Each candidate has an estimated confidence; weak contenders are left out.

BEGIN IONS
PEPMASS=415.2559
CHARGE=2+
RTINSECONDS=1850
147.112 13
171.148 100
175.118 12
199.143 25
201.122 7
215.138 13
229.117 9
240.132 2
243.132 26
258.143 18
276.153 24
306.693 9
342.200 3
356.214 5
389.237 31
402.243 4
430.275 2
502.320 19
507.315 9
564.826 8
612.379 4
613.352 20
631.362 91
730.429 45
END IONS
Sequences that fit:
1) VVEILEK - 50%
2) VVELIEK - 50%
These differ only by I and L, which have the same mass.
Measured neutral mass: 828.497 Da
Fragment matches for the leading candidate: a2+ = 171.148; y5+ = 631.362; y6+ = 730.429; y3+ = 389.237; internal EI = 243.132; b2+ = 199.143; y2+ = 276.153; y5-H2O+ = 613.352; y4+ = 502.320; y2-H2O+ = 258.143; y1+ = 147.112; internal EI-CO = 215.138; internal VE = 229.117; internal VE-CO = 201.122; internal EIL = 356.214; internal VEI = 342.200

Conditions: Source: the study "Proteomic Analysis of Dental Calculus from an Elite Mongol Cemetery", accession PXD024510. Sample details: organism: Homo sapiens; material: dental calculus (archaeological); extract: SP3 protein extraction, trypsin digest. Proteins were proteolysed with trypsin. Acquired on Q Exactive.